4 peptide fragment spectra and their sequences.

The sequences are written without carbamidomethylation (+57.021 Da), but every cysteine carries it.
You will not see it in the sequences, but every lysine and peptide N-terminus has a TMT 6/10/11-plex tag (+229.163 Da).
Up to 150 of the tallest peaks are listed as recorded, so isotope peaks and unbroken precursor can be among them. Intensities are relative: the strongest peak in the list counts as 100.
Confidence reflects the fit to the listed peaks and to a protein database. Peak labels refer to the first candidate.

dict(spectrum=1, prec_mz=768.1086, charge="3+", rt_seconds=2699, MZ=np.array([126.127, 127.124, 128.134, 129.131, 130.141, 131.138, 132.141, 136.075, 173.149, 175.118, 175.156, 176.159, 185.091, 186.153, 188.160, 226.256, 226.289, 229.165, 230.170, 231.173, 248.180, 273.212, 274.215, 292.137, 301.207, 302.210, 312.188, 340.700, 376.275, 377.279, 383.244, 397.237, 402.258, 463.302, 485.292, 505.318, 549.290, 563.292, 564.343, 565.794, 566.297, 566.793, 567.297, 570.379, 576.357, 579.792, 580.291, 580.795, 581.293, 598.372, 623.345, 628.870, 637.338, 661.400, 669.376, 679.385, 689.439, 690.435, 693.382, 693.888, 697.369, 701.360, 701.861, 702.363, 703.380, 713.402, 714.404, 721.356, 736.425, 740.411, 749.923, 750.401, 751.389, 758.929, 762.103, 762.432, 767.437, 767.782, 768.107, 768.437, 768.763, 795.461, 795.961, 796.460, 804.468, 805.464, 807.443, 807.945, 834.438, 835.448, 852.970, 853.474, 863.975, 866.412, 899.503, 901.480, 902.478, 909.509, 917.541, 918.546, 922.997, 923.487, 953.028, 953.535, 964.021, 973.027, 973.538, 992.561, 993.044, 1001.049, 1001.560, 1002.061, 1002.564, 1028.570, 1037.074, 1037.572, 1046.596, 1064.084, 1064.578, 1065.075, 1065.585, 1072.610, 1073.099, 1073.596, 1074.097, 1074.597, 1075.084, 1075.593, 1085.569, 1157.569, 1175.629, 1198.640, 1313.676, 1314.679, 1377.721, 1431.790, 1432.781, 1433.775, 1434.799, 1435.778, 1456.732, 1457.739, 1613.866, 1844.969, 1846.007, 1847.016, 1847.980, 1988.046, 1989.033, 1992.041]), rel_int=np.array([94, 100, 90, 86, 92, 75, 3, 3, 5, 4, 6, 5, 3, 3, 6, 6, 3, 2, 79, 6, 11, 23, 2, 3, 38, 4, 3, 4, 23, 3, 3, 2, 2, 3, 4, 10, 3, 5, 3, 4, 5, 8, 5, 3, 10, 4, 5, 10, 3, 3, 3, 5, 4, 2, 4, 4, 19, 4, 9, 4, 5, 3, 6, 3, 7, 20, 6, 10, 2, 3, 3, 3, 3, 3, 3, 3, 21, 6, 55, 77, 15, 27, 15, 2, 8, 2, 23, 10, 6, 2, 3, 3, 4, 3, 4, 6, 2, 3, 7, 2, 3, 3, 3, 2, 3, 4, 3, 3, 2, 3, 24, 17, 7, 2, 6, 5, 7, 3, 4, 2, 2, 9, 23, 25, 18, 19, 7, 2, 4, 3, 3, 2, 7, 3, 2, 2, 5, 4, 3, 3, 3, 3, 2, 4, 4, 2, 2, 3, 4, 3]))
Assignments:
  376.275 y(1) +K
  505.318 y(2) +E
  576.357 y(3) +A
  689.439 y(4) +L
  804.468 y(5) +D
  917.541 y(6) +L
  1046.596 y(7) +E
  1175.629 y(8) +E
  795.461 y(10)²⁺ +GK
  852.970 y(11)²⁺ +D
  909.509 y(12)²⁺ +I
  953.028 y(13)²⁺ +S
  1001.560 y(14)²⁺ +P
  301.207 b(1) +A
  485.292 b(3) +PS
  598.372 b(4) +I
  713.402 b(5) +D
  564.343 b(7)²⁺ +GK
  628.870 b(8)²⁺ +E
  693.382 b(9)²⁺ +E
  749.923 b(10)²⁺ +L
  1613.866 b(11) +D
  807.443 b(11)²⁺
  863.975 b(12)²⁺ +L
  899.503 b(13)²⁺ +A
  964.021 b(14)²⁺ +E
  1028.570 y(7)-H2O
  992.561 y(14)-H2O²⁺
  993.044 y(14)-NH3²⁺
  273.212 a(1)
  570.379 a(4)
  762.103 parent-H2O³⁺
  768.107 parent³⁺
  185.091 internal PS
  230.170 tag ion
  126.127 reporter ion
  127.124 reporter ion
  128.134 reporter ion
  129.131 reporter ion
  130.141 reporter ion
  131.138 reporter ion
  132.141 reporter ion 13C
  231.173 tag ion 13C
  274.215 a(1) 13C
  302.210 b(1) 13C
  377.279 y(1) 13C
  693.888 b(9)²⁺ 13C
  714.404 b(5) 13C
  762.432 parent-H2O³⁺ 13C
  768.437 parent³⁺ 13C
  795.961 y(10)²⁺ 13C
  796.460 y(10)²⁺ 13C2
  805.464 y(5) 13C
  807.945 b(11)²⁺ 13C
  853.474 y(11)²⁺ 13C
  918.546 y(6) 13C
  953.535 y(13)²⁺ 13C
  1002.061 y(14)²⁺ 13C
  1002.564 y(14)²⁺ 13C2
Possible peptides:
  APSIDGKEELDLAEK 99%
Error: +0.1 ppm
Cleavages seen: 13 of 14
Measured neutral mass: 2301.304 Da
Order taken from the database: G6-K7

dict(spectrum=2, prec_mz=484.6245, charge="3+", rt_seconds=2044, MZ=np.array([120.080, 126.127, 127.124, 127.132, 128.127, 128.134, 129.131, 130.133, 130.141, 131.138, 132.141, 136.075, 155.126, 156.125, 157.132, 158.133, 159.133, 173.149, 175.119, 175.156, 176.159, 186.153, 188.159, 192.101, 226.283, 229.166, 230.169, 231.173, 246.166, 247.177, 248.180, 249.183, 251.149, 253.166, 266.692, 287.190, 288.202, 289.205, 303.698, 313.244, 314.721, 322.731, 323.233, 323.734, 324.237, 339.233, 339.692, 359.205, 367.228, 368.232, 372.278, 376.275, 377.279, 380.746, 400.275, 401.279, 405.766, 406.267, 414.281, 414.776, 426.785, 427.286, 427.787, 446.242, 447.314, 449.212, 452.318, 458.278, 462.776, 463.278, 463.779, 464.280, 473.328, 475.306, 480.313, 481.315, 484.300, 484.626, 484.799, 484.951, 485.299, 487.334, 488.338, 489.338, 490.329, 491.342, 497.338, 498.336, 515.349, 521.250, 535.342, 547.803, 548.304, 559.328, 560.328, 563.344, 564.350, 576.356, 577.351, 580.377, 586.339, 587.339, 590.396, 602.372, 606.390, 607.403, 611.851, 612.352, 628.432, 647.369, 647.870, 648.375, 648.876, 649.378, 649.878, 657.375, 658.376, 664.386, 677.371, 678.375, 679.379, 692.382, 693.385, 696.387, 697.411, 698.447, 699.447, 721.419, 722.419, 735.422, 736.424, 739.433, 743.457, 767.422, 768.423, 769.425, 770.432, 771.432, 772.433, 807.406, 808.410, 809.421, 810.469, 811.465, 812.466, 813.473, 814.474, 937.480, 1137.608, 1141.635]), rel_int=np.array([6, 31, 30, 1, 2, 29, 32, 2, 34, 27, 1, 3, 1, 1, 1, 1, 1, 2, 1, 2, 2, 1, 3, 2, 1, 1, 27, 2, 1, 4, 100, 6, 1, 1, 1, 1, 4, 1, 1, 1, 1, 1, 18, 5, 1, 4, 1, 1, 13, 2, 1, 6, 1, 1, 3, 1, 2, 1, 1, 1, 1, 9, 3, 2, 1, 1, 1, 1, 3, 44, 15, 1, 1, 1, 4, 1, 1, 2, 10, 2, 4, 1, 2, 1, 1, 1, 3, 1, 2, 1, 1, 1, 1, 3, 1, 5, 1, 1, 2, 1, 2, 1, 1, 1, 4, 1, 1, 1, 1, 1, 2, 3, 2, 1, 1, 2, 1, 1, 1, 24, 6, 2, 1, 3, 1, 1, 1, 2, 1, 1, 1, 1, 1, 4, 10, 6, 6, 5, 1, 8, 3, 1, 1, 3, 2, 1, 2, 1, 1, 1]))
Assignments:
  376.275 y(1) +K
  266.692 y(2)²⁺ +R
  323.233 y(3)²⁺ +I
  380.746 y(4)²⁺ +D
  287.190 b(1) +G
  400.275 b(2) +L
  563.344 b(3) +Y
  692.382 b(4) +E
  807.406 b(5) +D
  515.349 y(2)-NH3
  628.432 y(3)-NH3
  314.721 y(3)-NH3²⁺
  743.457 y(4)-NH3
  372.278 a(2)
  535.342 a(3)
  664.386 a(4)
  484.626 parent³⁺
  136.075 immonium Y
  230.169 tag ion
  126.127 reporter ion
  127.124 reporter ion
  127.132 reporter ion
  128.127 reporter ion
  128.134 reporter ion
  129.131 reporter ion
  130.133 reporter ion
  130.141 reporter ion
  131.138 reporter ion
  132.141 reporter ion 13C
  231.173 tag ion 13C
  323.734 y(3)²⁺ 13C
  324.237 y(3)²⁺ 13C2
  377.279 y(1) 13C
  401.279 b(2) 13C
  564.350 b(3) 13C
  693.385 b(4) 13C
  808.410 b(5) 13C
Possible peptides:
  GLYEDIRK 90%
Error: -2.3 ppm
Cleavages seen: 7 of 7
Measured neutral mass: 1450.852 Da
Order taken from the database: none

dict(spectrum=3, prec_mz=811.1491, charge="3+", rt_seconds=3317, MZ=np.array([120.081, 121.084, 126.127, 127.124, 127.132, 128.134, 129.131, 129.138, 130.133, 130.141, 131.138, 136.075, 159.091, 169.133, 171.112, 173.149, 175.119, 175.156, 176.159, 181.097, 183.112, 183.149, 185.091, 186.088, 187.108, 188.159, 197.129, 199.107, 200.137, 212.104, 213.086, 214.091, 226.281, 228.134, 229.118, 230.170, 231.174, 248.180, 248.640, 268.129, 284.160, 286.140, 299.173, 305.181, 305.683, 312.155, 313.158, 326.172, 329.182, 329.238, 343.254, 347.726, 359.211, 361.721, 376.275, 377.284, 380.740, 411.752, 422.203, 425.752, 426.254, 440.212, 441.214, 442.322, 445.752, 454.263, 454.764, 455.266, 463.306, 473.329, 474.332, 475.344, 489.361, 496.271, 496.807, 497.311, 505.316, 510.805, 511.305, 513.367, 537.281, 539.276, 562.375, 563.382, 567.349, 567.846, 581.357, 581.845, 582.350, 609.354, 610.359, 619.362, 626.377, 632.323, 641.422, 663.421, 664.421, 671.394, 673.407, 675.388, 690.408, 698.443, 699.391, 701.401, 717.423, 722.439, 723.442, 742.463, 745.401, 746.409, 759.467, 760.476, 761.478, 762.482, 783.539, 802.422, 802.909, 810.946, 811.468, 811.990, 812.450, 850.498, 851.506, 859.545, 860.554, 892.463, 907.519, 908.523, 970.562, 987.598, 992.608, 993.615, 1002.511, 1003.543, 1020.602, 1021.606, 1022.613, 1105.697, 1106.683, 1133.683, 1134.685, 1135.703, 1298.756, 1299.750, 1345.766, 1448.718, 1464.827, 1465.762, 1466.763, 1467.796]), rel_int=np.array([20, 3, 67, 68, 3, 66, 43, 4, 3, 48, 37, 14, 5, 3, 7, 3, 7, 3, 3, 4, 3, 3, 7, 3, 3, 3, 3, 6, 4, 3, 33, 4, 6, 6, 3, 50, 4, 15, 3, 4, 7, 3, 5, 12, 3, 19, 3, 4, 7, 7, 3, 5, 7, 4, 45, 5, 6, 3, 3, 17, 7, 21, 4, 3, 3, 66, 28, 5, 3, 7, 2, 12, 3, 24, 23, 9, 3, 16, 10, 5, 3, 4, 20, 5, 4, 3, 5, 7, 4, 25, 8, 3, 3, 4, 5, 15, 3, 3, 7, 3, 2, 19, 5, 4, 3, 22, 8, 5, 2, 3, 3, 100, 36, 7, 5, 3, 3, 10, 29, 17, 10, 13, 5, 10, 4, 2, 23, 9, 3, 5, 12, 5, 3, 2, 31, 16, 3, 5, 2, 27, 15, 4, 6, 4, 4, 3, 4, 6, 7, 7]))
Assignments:
  376.275 y(1) +K
  475.344 y(2) +V
  562.375 y(3) +S
  663.421 y(4) +T
  760.476 y(5) +P
  380.740 y(5)²⁺
  859.545 y(6) +V
  987.598 y(7) +Q
  1298.756 y(10) +PDV
  359.211 b(1) +E
  496.271 b(2) +H
  248.640 b(2)²⁺
  609.354 b(3) +L
  305.181 b(3)²⁺
  722.439 b(4) +L
  361.721 b(4)²⁺
  850.498 b(5) +Q
  425.752 b(5)²⁺
  907.519 b(6) +G
  454.263 b(6)²⁺
  1020.602 b(7) +L
  510.805 b(7)²⁺
  1133.683 b(8) +L
  567.349 b(8)²⁺
  1345.766 b(10) +PD
  742.463 y(5)-H2O
  445.752 b(6)-NH3²⁺
  581.357 a(3)
  992.608 a(7)
  1105.697 a(8)
  169.133 internal VP-CO
  171.112 internal GL
  181.097 internal PT-H2O
  185.091 internal PD-CO
  186.088 internal QG
  187.108 internal SV
  197.129 internal VP
  199.107 internal PT
  200.137 internal VQ-CO
  213.086 internal PD
  228.134 internal VQ
  268.129 internal PTS-H2O
  286.140 internal PTS
  299.173 internal LQG
  312.155 internal PDV
  326.172 internal LPD
  440.212 internal PDVQ
  230.170 tag ion
  126.127 reporter ion
  127.124 reporter ion
  127.132 reporter ion
  128.134 reporter ion
  129.131 reporter ion
  129.138 reporter ion
  130.133 reporter ion
  130.141 reporter ion
  131.138 reporter ion
  214.091 internal PD 13C
  231.174 tag ion 13C
  305.683 b(3)²⁺ 13C
  313.158 internal PDV 13C
  426.254 b(5)²⁺ 13C
  441.214 internal PDVQ 13C
  454.764 b(6)²⁺ 13C
  455.266 b(6)²⁺ 13C2
  511.305 b(7)²⁺ 13C
  563.382 y(3) 13C
  567.846 b(8)²⁺ 13C
  610.359 b(3) 13C
  664.421 y(4) 13C
  723.442 b(4) 13C
  761.478 y(5) 13C
  762.482 y(5) 13C2
  851.506 b(5) 13C
  860.554 y(6) 13C
  908.523 b(6) 13C
  993.615 a(7) 13C
  1021.606 b(7) 13C
  1022.613 b(7) 13C2
  1134.685 b(8) 13C
  1299.750 y(10) 13C
Possible peptides:
  EHLLQGLLPDVQVPTSVK 99%
Error: +0.1 ppm
Cleavages seen: 16 of 17
Measured neutral mass: 2430.425 Da
Order taken from the database: P9-D10

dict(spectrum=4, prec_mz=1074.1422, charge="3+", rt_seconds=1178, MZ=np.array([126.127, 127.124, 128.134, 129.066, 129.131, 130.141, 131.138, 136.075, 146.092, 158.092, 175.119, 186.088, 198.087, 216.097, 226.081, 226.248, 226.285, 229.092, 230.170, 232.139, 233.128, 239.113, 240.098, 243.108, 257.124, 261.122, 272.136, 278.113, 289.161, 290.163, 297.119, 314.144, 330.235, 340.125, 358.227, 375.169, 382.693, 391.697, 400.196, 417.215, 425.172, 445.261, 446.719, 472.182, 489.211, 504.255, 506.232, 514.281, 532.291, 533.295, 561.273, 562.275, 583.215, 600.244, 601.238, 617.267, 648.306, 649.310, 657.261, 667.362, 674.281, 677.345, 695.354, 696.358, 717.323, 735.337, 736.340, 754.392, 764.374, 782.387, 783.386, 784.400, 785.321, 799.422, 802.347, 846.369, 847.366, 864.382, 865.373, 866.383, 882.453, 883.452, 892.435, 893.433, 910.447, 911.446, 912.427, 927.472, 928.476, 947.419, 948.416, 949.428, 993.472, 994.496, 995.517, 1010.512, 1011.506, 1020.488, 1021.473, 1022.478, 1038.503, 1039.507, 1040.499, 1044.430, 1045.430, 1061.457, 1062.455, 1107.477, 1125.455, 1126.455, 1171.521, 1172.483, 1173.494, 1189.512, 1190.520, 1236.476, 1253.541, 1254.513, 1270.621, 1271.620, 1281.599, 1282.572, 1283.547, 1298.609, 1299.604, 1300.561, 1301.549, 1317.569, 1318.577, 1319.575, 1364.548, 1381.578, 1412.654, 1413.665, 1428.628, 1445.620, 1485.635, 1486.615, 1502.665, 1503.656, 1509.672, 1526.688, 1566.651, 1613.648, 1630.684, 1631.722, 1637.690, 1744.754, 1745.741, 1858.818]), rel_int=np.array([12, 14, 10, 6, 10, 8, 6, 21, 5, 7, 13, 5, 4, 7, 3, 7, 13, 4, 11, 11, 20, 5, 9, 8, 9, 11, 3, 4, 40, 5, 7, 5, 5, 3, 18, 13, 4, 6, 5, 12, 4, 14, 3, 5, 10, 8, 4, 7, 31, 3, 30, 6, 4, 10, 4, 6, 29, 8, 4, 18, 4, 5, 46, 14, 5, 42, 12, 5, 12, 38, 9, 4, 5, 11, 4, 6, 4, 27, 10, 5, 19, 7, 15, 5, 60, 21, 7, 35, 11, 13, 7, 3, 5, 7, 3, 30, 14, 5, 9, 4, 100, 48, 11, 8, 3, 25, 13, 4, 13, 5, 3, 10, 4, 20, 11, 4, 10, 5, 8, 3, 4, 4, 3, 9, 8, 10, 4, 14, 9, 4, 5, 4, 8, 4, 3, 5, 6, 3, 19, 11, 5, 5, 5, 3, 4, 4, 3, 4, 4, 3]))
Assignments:
  175.119 y(1) +R
  232.139 y(2) +G
  289.161 y(3) +G
  417.215 y(4) +Q
  504.255 y(5) +S
  561.273 y(6) +G
  648.306 y(7) +S
  735.337 y(8) +S
  864.382 y(9) +E
  1125.455 y(11) +NM[Oxidation]
  1381.578 y(13) +QQ
  1566.651 y(15) +GQ
  358.227 b(1) +Q
  445.261 b(2) +S
  532.291 b(3) +S
  695.354 b(4) +Y
  782.387 b(5) +S
  910.447 b(6) +Q
  1038.503 b(7) +Q
  1298.609 b(9) +PY
  1412.654 b(10) +N
  158.092 y(1)-NH3
  272.136 y(3)-NH3
  400.196 y(4)-NH3
  717.323 y(8)-H2O
  846.369 y(9)-H2O
  947.419 y(10)-CH4SO
  1061.457 y(11)-CH4SO
  1189.512 y(12)-CH4SO
  1236.476 y(12)-NH3
  1317.569 y(13)-CH4SO
  1364.548 y(13)-NH3
  1502.665 y(15)-CH4SO
  1744.754 y(17)-CH4SO
  514.281 b(3)-H2O
  677.345 b(4)-H2O
  764.374 b(5)-H2O
  892.435 b(6)-H2O
  1020.488 b(7)-H2O
  1021.473 b(7)-NH3
  1281.599 b(9)-NH3
  1509.672 b(11)-NH3
  330.235 a(1)
  667.362 a(4)
  754.392 a(5)
  882.453 a(6)
  1010.512 a(7)
  1270.621 a(9)
  186.088 internal QG
  198.087 internal SQ-H2O
  216.097 internal SQ
  229.092 internal NN
  233.128 internal PY-CO
  243.108 internal NQ
  257.124 internal QQ
  261.122 internal PY
  278.113 internal YN
  314.144 internal QGQ
  489.211 internal PYNN
  617.267 internal PYNNQ
  136.075 immonium Y
  230.170 tag ion
  126.127 reporter ion
  127.124 reporter ion
  128.134 reporter ion
  129.131 reporter ion
  130.141 reporter ion
  131.138 reporter ion
  290.163 y(3) 13C
  533.295 b(3) 13C
  562.275 y(6) 13C
  649.310 y(7) 13C
  696.358 b(4) 13C
  736.340 y(8) 13C
  783.386 b(5) 13C
  847.366 y(9)-H2O 13C
  883.452 a(6) 13C
  893.433 b(6)-H2O 13C
  911.446 b(6) 13C
  948.416 y(10)-CH4SO 13C
  949.428 y(10)-CH4SO 13C2
  1022.478 b(7)-NH3 13C
  1039.507 b(7) 13C
  1062.455 y(11)-CH4SO 13C
  1126.455 y(11) 13C
  1190.520 y(12)-CH4SO 13C
  1271.620 a(9) 13C
  1299.604 b(9) 13C
  1318.577 y(13)-CH4SO 13C
  1319.575 y(13)-CH4SO 13C2
  1413.665 b(10) 13C
  1503.656 y(15)-CH4SO 13C
Possible peptides:
  QSSYSQQPYNNQGQQQNM[Oxidation]ESSGSQGGR 99%
Error: -0.8 ppm
Cleavages seen: 21 of 26
Measured neutral mass: 3219.405 Da
Order taken from the database: P8-Y9, N11-Q12, G13-Q14, N17-M18

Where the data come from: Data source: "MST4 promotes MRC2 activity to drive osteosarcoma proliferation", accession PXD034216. Source organism: Homo sapiens. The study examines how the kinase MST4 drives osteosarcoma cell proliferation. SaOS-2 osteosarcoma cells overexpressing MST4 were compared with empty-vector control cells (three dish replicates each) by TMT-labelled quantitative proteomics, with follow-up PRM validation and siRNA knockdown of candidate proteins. Recorded for this sample: strain: SaOS-2; material: osteosarcoma cells; tmt mix: MST4 overexpression and empty vector control, three replicates each. Proteolysis: trypsin. Spectra from Orbitrap Fusion, fragmentation method HCD.